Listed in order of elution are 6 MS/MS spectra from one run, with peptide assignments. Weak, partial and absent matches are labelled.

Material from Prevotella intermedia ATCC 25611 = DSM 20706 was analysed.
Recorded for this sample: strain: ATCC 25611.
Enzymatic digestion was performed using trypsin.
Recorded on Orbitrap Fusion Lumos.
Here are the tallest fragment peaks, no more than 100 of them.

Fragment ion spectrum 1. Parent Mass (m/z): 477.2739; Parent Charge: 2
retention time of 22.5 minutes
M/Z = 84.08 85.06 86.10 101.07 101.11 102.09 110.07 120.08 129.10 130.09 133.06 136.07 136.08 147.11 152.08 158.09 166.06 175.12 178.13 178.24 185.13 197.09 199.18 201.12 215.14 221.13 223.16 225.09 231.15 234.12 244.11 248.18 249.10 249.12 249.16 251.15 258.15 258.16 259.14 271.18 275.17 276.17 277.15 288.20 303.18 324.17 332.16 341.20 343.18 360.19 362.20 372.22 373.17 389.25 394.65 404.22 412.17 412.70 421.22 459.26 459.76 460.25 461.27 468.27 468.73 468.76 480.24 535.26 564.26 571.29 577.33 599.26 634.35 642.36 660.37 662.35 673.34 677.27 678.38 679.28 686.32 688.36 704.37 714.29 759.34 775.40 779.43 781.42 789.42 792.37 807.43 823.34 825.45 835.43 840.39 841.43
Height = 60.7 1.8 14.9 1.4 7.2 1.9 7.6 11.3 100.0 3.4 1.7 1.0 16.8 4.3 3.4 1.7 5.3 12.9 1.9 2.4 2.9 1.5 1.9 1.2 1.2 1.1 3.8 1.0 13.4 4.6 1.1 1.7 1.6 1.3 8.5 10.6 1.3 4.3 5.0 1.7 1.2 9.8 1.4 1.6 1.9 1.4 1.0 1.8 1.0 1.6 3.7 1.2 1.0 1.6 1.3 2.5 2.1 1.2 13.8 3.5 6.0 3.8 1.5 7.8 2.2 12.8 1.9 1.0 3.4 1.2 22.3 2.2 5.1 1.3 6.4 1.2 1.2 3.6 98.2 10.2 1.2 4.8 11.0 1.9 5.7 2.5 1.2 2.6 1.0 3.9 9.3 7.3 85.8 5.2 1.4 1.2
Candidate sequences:
1. KFTTSTLR (confidence 99%)
PTMs: none
Peak assignments:
- 678.38: y6
- 825.45: y7
- 84.08: imm K-NH3
- 577.33: y5
- 86.10: imm L/I
- 175.12: y1
- 468.76: precursor-NH3 2+
- 120.08: imm F
- 276.17: b2
- 807.43: y7-H2O
- 468.27: precursor-H2O 2+
- 101.11: a1
- 660.37: y6-H2O
- 259.14: b2-NH3
- 258.16: b2-H2O
- 460.25: b4-H2O
- 459.26: y4-NH3
- 404.22: y7-H2O 2+
- 158.09: y1-NH3
- 271.18: y2-NH3
- 248.18: a2
- 389.25: y3
- 288.20: y2
- 360.19: b3-NH3
- 249.12: FT internal
- 215.14: TL internal
- 779.43: b7
- 372.22: y3-NH3
- 221.13: FT-CO internal

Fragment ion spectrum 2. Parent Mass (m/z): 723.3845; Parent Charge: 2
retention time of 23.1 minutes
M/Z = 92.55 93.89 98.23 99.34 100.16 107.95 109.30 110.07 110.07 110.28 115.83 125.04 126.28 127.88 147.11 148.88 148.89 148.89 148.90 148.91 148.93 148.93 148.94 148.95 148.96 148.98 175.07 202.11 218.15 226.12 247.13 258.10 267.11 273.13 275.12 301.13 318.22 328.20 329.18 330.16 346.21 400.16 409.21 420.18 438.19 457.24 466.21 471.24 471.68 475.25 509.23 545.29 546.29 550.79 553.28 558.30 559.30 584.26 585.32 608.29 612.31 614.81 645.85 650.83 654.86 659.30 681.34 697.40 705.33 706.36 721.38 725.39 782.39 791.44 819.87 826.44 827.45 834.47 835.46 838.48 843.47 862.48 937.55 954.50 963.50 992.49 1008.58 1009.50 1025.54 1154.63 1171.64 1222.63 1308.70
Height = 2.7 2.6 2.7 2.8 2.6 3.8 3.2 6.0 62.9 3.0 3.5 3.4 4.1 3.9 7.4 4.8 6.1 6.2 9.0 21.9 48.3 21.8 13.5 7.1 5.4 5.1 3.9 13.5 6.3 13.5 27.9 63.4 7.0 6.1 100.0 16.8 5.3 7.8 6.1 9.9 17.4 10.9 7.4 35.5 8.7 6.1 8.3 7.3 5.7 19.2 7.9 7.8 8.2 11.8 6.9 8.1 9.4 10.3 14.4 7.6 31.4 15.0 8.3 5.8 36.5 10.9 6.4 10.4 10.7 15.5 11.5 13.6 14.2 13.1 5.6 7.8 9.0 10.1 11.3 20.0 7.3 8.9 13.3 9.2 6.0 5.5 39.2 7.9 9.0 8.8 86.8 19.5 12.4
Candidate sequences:
1. HHYAVLIHEQAK (confidence 99%)
PTMs: none
Peak assignments:
- 275.12: b2
- 1171.64: y10
- 110.07: imm H
- 1008.58: y9
- 654.86: y11 2+
- 420.18: b3-H2O
- 612.31: y5
- 247.13: a2
- 838.48: y7
- 475.25: y4
- 346.21: y3
- 301.13: HY internal
- 614.81: b10 2+
- 725.39: y6
- 937.55: y8
- 1308.70: y11
- 550.79: b9 2+
- 721.38: b6
- 1154.63: y10-NH3
- 438.19: b3
- 466.21: HEQA internal
- 645.85: y11-H2O 2+
- 509.23: b4
- 328.20: y3-H2O
- 608.29: b5
- 147.11: y1
- 471.24: HYAV internal
- 267.11: HE internal
- 218.15: y2
- 457.24: y4-H2O
- 273.13: HY-CO internal
- 329.18: y3-NH3

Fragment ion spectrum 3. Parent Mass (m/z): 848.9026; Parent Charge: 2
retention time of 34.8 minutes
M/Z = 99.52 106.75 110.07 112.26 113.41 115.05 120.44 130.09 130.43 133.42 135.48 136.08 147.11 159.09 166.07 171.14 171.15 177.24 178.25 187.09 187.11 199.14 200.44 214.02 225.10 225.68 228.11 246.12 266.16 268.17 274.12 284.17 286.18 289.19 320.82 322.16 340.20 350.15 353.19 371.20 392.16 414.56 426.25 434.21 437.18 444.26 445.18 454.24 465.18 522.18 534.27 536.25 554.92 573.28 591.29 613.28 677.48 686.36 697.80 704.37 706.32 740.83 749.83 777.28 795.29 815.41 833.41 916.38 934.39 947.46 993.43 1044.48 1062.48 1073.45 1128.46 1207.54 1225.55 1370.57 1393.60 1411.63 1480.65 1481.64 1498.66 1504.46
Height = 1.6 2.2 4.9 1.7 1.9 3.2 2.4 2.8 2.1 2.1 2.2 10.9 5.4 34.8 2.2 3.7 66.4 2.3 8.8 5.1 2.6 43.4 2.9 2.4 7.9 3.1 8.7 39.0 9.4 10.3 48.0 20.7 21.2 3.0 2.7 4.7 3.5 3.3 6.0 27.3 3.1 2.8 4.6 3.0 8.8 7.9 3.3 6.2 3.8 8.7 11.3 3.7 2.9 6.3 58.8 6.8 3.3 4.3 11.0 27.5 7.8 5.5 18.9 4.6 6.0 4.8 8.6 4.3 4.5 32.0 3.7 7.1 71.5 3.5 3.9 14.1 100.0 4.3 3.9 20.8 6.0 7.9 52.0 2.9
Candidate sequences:
1. VVSWYDNEIGYSHK (confidence 99%)
PTMs: none
Peak assignments:
- 1225.55: y10
- 1062.48: y9
- 171.15: a2
- 591.29: y5
- 1498.66: y12
- 274.12: SW internal
- 199.14: b2
- 246.12: SW-CO internal
- 159.09: imm W
- 947.46: y8
- 704.37: y6
- 371.20: y3
- 286.18: b3
- 1411.63: y11
- 284.17: y2
- 749.83: y12 2+
- 1207.54: y10-H2O
- 534.27: y4
- 697.80: y11-NH3 2+
- 136.08: imm Y
- 268.17: b3-H2O
- 266.16: y2-H2O
- 437.18: SWY internal
- 522.18: YDNE internal
- 833.41: y7
- 1481.64: y12-NH3
- 225.10: SH internal
- 706.32: y11 2+
- 1044.48: y9-H2O
- 613.28: y10 2+
- 573.28: y5-H2O
- 454.24: b4-H2O
- 1480.65: y12-H2O
- 353.19: y3-H2O
- 740.83: y12-H2O 2+
- 147.11: y1
- 110.07: imm H
- 815.41: y7-H2O
- 322.16: WY-CO internal
- 686.36: y6-H2O
- 465.18: WYD internal
- 536.25: VSWY internal
- 993.43: b8
- 445.18: GYSH internal
- 350.15: WY internal
- 130.09: y1-NH3
- 187.11: VS internal

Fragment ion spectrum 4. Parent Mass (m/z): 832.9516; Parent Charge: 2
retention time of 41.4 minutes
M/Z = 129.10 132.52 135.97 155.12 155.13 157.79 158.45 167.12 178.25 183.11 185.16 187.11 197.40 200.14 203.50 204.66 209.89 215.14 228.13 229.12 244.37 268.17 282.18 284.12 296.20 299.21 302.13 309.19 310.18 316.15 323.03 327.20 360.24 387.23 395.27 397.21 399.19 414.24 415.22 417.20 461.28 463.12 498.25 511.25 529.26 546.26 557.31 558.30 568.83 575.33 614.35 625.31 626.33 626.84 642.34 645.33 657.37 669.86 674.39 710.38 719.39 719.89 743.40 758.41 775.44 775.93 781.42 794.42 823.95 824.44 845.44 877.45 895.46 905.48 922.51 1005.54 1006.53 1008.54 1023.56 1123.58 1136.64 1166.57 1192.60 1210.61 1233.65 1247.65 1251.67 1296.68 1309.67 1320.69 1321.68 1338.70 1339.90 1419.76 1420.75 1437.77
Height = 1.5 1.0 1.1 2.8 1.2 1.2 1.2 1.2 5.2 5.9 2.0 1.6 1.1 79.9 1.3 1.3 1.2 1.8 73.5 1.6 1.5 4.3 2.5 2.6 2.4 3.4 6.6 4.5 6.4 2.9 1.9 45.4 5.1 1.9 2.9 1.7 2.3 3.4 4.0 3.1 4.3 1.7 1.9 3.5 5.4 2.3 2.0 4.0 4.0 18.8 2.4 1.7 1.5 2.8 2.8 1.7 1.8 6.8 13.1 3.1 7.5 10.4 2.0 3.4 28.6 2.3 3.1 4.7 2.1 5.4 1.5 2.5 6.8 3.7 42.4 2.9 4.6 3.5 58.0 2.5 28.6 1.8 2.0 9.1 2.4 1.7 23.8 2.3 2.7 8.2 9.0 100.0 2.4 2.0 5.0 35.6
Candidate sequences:
1. NLVSDLTFTVNTGRK (confidence 50%)
2. NIVSDLTFTVNTGRK (confidence 50%)
The sequence fits with Ile and with Leu.
Peak assignments for the leading candidate:
- 1338.70: y12
- 200.14: a2
- 228.13: b2
- 1023.56: y9
- 327.20: b3
- 922.51: y8
- 1437.77: y13
- 775.44: y7
- 1136.64: y10
- 1251.67: y11
- 575.33: y5
- 674.39: y6
- 719.89: y13 2+ M+1
- 1321.68: y12-NH3
- 1320.69: y12-H2O
- 719.39: y13 2+
- 669.86: y12 2+
- 302.13: VSD internal
- 310.18: b3-NH3
- 824.44: precursor-NH3 2+
- 529.26: b5
- 360.24: y3
- 1420.75: y13-NH3
- 1006.53: y9-NH3
- 309.19: b3-H2O
- 461.28: y4
- 558.30: y5-NH3
- 415.22: LVSD internal
- 568.83: y10 2+
- 905.48: y8-NH3
- 511.25: b5-H2O
- 414.24: b4
- 299.21: a3
- 758.41: y7-NH3
- 417.20: SDLT internal
- 710.38: y13-H2O 2+
- 316.15: SDL internal
- 1005.54: y9-H2O
- 642.34: b6
- 284.12: VSD-H2O internal
- 1233.65: y11-H2O
- 614.35: a6
- 775.93: y14 2+
- 823.95: precursor-H2O 2+
- 557.31: y5-H2O
- 743.40: b7
- 1419.76: y13-H2O
- 215.14: LT internal
- 657.37: y6-NH3
- 625.31: b6-NH3
- 397.21: b4-NH3
- 229.12: DL internal
- 187.11: VS internal
- 129.10: y1-H2O

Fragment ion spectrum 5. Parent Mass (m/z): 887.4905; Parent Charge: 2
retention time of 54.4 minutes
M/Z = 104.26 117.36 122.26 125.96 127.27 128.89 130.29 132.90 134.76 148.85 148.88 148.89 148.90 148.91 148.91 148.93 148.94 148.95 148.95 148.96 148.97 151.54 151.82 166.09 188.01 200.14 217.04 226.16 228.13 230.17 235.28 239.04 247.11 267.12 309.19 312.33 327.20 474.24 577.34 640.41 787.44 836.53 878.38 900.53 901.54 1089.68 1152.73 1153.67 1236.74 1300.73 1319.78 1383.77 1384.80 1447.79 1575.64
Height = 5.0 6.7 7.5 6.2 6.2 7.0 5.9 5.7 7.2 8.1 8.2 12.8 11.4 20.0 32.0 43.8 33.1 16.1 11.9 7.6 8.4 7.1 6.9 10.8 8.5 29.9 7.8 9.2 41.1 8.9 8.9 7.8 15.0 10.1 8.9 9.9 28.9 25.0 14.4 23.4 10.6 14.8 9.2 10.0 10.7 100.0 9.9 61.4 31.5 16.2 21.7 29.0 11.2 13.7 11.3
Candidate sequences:
1. NLVM[+15.9949]FPGVLM[+15.9949]PVLVGR (confidence 90%)
PTMs: oxidation on M4 and oxidation on M10
Peak assignments:
- 1089.68: y11-CH4SO
- 1153.67: y11
- 228.13: b2
- 1236.74: y12-CH4SO
- 200.14: a2
- 1383.77: y13-CH4SO
- 327.20: b3
- 474.24: b4
- 640.41: y6
- 1300.73: y12
- 836.53: y8-CH4SO
- 577.34: y11 2+
- 1447.79: y13
- 901.54: y8 M+1
- 787.44: y7
- 900.53: y8
- 309.19: b3-H2O

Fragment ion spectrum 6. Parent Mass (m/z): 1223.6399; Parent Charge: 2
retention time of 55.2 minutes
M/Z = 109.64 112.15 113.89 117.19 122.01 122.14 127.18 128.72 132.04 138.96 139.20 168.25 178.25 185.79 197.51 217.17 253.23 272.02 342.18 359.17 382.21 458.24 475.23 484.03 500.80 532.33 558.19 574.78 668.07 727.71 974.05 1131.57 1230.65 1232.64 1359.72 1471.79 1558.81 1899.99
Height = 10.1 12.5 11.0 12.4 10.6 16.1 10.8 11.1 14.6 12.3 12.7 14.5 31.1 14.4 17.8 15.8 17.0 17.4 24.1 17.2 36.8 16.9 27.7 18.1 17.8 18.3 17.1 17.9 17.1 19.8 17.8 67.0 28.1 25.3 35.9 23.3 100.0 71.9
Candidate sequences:
1. AVASAFPMISLQVTGGTLNIGNER (confidence 90%)
PTMs: none
Peak assignments:
- 1558.81: y15
- 1899.99: y18
- 1131.57: y11
- 382.21: b5-H2O
- 1230.65: y12
- 475.23: y4
- 342.18: PMI internal
- 1471.79: y14